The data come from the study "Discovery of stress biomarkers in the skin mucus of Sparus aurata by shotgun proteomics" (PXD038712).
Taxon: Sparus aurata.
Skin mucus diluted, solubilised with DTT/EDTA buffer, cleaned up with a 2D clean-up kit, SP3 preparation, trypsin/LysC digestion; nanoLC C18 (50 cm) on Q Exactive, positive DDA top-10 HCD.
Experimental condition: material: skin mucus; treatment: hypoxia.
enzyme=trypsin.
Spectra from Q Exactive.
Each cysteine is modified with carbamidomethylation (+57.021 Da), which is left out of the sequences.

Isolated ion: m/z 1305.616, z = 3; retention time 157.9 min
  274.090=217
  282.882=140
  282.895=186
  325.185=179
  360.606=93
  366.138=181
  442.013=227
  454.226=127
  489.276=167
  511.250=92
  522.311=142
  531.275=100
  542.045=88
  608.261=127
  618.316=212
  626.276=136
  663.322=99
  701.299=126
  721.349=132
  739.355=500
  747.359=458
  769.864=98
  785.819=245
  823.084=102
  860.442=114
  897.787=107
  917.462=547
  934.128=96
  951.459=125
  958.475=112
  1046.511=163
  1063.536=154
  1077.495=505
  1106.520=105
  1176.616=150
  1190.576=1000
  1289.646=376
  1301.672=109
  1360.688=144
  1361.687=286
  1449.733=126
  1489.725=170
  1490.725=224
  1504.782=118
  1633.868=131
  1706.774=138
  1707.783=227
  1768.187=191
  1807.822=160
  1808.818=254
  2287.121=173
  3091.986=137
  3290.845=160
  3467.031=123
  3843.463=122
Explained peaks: 1190.576 = y(10) | 917.462 = y(8) | 1077.495 = y(9) | 739.355 = b(7) | 747.359 = y(6) | 1289.646 = y(11) | 1808.818 = y(16) iso1 | 1707.783 = y(15) iso1 | 1490.725 = y(13) iso1 | 618.316 = y(5) | 325.185 = internal-LPN | 1489.725 = y(13) | 489.276 = y(4) | 1046.511 = b(10)-NH3 | 1807.822 = y(16) | 1063.536 = b(10) | 1176.616 = b(11) | 1360.688 = y(12) | 1706.774 = y(15) | 626.276 = b(6) | 721.349 = b(7)-H2O | 454.226 = internal-PNEL | 608.261 = b(6)-H2O | 1504.782 = b(14) | 860.442 = y(7)
Potential peptides:
- DLGPNELPNIINTLQEWCTGCEAVLCGIEEQVSR (prob. 99%)
Bond coverage: 17 of 33
Protein: COP9 constitutive photomorphogenic homolog subunit 7A (COPS7A, A0A671YEV1)
Taxon: Sparus aurata
Precursor neutral mass: 3913.826 Da
Order taken from the database: D1-E6, P8-I10, N12-L14, Q15-C18, G20-C21, Q31-R34